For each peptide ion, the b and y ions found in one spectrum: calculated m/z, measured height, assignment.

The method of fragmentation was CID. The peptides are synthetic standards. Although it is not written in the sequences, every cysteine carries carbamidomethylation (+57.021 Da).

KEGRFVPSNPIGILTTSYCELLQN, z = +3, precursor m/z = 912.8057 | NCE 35
261.119 1 y2
309.672 1 b5++
315.166 1 b3
359.206 5 b6++
374.203 2 y3
451.248 1 b8++
471.267 2 b4
487.287 3 y4
508.270 12 b9++
556.796 4 b10++
613.338 11 b11++
616.330 2 y5
618.336 2 b5
641.849 13 b12++
698.391 78 b13++
717.404 29 b6
754.933 34 b14++
776.361 8 y6
805.457 19 b15++
814.457 7 b7
855.981 24 b16++
899.497 10 b17++
901.489 12 b8
939.424 4 y7
981.028 10 b18++
1015.532 9 b9
1026.456 8 y8
1061.043 5 b19++
1112.585 4 b10
1125.565 16 b20++
1127.504 8 y9
1182.107 56 b21++
1211.625 4 y21++
1225.669 3 b11
1228.551 10 y10
1238.649 100 b22++
1240.136 22 y22++
1282.690 3 b12
1302.678 53 b23++
1304.657 4 y23++
1341.635 26 y11
1395.774 2 b13
1454.720 1 y12
1508.858 1 b14
1511.741 5 y13
1609.906 1 b15
1624.825 1 y14
1721.878 3 y15
1835.921 1 y16

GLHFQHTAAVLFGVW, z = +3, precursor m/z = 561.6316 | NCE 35
171.113 1 b2
205.097 16 y1
228.124 1 b4++
292.153 1 b5++
304.166 1 y2
308.172 1 b3
361.187 2 y3
411.206 1 b7++
455.240 1 b4
482.243 1 b9++
508.255 2 y4
531.778 2 b10++
550.798 1 y10++
583.299 1 b5
588.320 4 b11++
614.827 1 y11++
621.340 1 y5
661.854 5 b12++
688.362 1 y12++
690.365 15 b13++
720.358 1 b6
720.408 1 y6
739.899 100 b14++
756.891 1 y13++
791.445 1 y7
813.433 1 y14++
821.405 1 b7
862.482 1 y8
892.442 1 b8
963.480 1 b9
963.530 1 y9
1062.548 1 b10
1175.632 1 b11
1379.722 1 b13

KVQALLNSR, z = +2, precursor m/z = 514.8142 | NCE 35
175.119 1 y1
228.171 10 b2
245.143 1 y4++
262.151 3 y2
301.685 1 y5++
327.221 1 b6++
337.203 1 y6++
356.229 4 b3
376.194 13 y3
384.242 1 b7++
401.233 2 y7++
427.266 5 b4
450.767 4 y8++
489.278 30 y4
540.350 9 b5
602.362 25 y5
653.434 7 b6
673.399 51 y6
767.477 2 b7
801.458 100 y7
854.509 1 b8
900.526 57 y8

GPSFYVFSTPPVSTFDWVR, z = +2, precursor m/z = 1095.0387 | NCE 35
389.182 1 b4
460.267 2 y3
552.245 1 b5
553.785 1 y9++
575.294 1 y4
602.311 1 y10++
651.314 4 b6
652.835 1 y11++
696.351 1 y12++
722.362 2 y5
798.382 6 b7
819.420 1 y14++
823.410 2 y6
885.414 3 b8
910.442 7 y7
974.486 1 y16++
986.462 15 b9
1009.510 1 y8
1018.002 1 y17++
1066.528 2 y18++
1083.515 1 b10
1106.563 3 y9
1180.567 1 b11
1203.616 100 y10
1279.636 3 b12
1304.663 15 y11
1366.668 1 b13
1391.695 16 y12
1467.715 1 b14
1538.764 17 y13
1614.784 1 b15
1637.832 4 y14
1729.811 2 b16
1800.896 1 y15
1915.890 1 b17
1947.964 1 y16

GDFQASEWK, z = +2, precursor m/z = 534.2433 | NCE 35
173.056 2 b2
275.137 1 y4++
310.656 1 y5++
320.124 14 b3
333.192 40 y2
374.685 2 y6++
448.183 94 b4
448.219 94 y7++
462.235 21 y3
505.733 3 y8++
519.220 40 b5
549.267 75 y4
606.252 13 b6
620.304 100 y5
735.294 23 b7
748.362 38 y6
895.431 13 y7
921.374 24 b8

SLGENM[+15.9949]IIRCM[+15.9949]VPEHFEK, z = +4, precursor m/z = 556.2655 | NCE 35
187.432 1 y4+++
201.123 2 b2
212.116 1 y3++
230.447 1 y5+++
258.145 1 b3
276.155 1 y2
280.645 1 y4++
295.820 1 y7+++
345.166 1 y5++
387.187 1 b4
393.693 1 y6++
398.176 1 y9+++
423.224 1 y3
443.227 1 y7++
450.209 1 y10+++
487.904 1 y11+++
515.771 1 b9++
516.745 1 y8++
525.599 1 y12+++
560.283 1 y4
574.611 1 y13+++
596.760 1 y9++
612.625 4 y14+++
648.266 1 b6
649.636 1 b16+++
655.639 3 y15+++
669.304 1 b11++
674.810 100 y10++
692.650 1 b17+++
712.341 1 y17+++
718.838 1 b12++
731.352 1 y11++
761.350 1 b7
767.365 1 b13++
786.378 2 y6
831.886 1 b14++
861.412 1 y13++
874.434 1 b8
885.446 1 y7
900.416 1 b15++
918.434 1 y14++
973.950 1 b16++
1030.535 1 b9
1032.482 1 y8
1038.471 1 b17++
1068.008 1 y17++
1190.566 1 b10
1192.513 1 y9
1436.669 1 b12

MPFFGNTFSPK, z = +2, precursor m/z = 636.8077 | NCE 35
229.101 2 b2
244.166 5 y2
331.198 5 y3
347.182 1 y6++
376.169 21 b3
449.227 1 y8++
478.266 3 y4
522.761 28 y9++
523.237 28 b4
571.287 100 y10++
579.314 5 y5
580.259 7 b5
693.357 6 y6
694.302 2 b6
750.378 52 y7
795.349 1 b7
897.446 44 y8
942.418 1 b8
1029.450 4 b9
1044.515 36 y9
1126.503 2 b10
1141.568 17 y10

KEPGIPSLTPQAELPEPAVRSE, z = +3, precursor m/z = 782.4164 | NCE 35
235.092 1 y2
258.145 1 b2
263.155 1 b5++
281.153 1 y5++
311.682 1 b6++
329.680 2 y6++
355.198 1 b3
391.194 4 y3
394.201 1 y7++
411.740 1 b8++
412.219 1 b4
442.727 13 y8++
462.263 1 b9++
490.262 1 y4
499.269 4 y9++
525.303 19 b5
561.299 2 y5
574.819 1 b11++
599.309 1 y11++
610.338 3 b12++
622.356 2 b6
658.352 26 y6
663.338 1 y12++
674.859 17 b13++
709.388 5 b7
711.865 19 y13++
731.401 90 b14++
762.389 6 y14++
787.394 1 y7
818.931 1 y15++
822.472 4 b8
844.449 14 b16++
862.447 1 y16++
884.447 100 y8
892.975 1 b17++
910.973 32 y17++
923.520 11 b9
928.494 3 b18++
967.515 2 y18++
978.028 10 b19++
996.026 1 y19++
997.531 6 y9
1020.572 1 b10
1044.552 8 y20++
1056.078 2 b20++
1099.594 4 b21++
1109.073 3 y21++
1126.574 3 y10
1148.631 1 b11
1197.611 1 y11
1219.668 1 b12
1325.670 1 y12
1348.711 2 b13
1422.722 1 y13
1461.795 8 b14
1523.770 1 y14
1687.890 1 b16
1723.886 1 y16